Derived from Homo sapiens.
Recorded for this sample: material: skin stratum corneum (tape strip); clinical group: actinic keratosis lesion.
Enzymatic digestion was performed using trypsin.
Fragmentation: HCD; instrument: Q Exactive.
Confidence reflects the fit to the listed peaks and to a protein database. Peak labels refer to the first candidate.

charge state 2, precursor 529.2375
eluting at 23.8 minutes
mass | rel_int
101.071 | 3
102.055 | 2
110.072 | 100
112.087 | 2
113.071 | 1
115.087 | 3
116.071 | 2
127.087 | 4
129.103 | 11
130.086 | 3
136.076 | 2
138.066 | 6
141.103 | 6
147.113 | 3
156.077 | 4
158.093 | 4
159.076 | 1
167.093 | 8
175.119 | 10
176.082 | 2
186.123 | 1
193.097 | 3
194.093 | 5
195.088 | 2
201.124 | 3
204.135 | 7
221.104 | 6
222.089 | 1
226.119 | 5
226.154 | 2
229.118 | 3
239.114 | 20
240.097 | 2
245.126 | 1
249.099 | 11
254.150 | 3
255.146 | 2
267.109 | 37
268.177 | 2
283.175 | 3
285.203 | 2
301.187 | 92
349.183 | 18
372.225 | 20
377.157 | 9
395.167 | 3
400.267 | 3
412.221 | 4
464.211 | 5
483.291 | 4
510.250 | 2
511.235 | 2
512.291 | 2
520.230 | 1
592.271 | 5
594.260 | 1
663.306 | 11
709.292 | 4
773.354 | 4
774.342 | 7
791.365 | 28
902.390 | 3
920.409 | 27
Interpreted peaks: y1 +R 175.119, y3 +SS 349.183, y4 +D 464.211, y5 +Q 592.271, y6 +A 663.306, y7 +Q 791.365, y8 +E 920.409, b2 +HE 267.109, b3 +Q 395.167, b5 +AQ 594.260, b6 +D 709.292, y1-NH3 158.093, y2-NH3 245.126, y7-H2O 773.354, y7-NH3 774.342, y8-H2O 902.390, b2-H2O 249.099, b3-H2O 377.157, a2 239.114, precursor-H2O^2+ 520.230, imm(Q) 101.071, imm(E) 102.055, imm(H) 110.072, imm(R-NH3) 112.087
Rank 1: HEQAQDSSR
Assignment confidence: secure, 99%
Also possible: n/a
Modified residues: none
Theoretical neutral mass: 1056.4584 Da
Precursor mass error: +1.9 ppm
Intensity explained: 58%
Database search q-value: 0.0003
Protein's organism: Homo sapiens
Precursor neutral mass: 1056.460 Da
Stretches of unproven order: none